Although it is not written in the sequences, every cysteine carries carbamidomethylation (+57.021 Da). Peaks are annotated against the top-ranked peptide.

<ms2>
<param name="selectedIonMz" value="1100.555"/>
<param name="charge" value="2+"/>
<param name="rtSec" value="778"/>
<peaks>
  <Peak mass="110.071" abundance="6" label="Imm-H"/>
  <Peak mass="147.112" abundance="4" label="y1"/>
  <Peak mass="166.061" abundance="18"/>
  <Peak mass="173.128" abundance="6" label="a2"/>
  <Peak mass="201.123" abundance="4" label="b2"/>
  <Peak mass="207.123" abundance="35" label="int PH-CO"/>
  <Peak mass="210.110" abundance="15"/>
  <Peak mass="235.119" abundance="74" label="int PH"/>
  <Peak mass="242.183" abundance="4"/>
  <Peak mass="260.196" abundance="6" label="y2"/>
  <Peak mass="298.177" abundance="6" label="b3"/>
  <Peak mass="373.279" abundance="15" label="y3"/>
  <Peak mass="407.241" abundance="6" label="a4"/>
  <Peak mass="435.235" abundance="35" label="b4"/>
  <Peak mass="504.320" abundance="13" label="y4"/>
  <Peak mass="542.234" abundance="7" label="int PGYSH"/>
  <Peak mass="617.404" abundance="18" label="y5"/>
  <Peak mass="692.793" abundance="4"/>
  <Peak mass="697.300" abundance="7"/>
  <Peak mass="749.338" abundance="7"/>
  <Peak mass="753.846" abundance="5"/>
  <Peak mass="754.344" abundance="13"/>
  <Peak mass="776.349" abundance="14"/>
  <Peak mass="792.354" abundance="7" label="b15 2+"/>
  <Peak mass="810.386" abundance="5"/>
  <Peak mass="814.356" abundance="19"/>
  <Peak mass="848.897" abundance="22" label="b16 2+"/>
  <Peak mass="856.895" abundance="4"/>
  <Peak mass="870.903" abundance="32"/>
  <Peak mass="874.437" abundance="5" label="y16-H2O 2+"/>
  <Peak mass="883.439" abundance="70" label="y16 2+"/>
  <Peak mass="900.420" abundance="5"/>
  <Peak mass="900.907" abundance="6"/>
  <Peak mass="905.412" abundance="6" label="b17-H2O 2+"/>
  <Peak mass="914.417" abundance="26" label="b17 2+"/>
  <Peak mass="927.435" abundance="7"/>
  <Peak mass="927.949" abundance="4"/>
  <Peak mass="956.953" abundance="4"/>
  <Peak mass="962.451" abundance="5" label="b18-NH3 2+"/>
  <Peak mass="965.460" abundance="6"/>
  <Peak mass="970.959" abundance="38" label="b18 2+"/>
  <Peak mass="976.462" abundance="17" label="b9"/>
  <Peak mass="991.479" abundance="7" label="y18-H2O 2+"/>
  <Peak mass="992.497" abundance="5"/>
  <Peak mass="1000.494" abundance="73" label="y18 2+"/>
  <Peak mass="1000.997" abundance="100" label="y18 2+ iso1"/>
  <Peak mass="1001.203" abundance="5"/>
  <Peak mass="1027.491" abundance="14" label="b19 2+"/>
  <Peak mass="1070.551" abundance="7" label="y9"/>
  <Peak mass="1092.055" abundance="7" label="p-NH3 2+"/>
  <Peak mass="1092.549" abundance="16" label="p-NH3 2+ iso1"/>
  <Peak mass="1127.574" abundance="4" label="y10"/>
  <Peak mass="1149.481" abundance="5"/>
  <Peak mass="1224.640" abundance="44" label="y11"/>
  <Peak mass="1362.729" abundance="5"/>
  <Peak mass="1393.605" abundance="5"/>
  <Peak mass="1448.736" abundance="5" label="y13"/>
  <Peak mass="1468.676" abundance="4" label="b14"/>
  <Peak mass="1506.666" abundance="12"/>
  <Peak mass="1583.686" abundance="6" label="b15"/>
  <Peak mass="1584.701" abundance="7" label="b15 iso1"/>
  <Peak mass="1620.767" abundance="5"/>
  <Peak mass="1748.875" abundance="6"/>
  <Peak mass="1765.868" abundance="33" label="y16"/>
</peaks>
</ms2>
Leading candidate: SIPHPGYSHPGHSNDLMLIK
Confidence: 0.85
Lower-ranked matches: SIPHPGYSHPGHSNN[Deamidated]LMLIK, probability 0.05
Mods: none
Monoisotopic mass: 2199.0895 Da
Share of listed intensity explained: 77%

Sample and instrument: Organism of origin: Homo sapiens. Precursors were fragmented using HCD.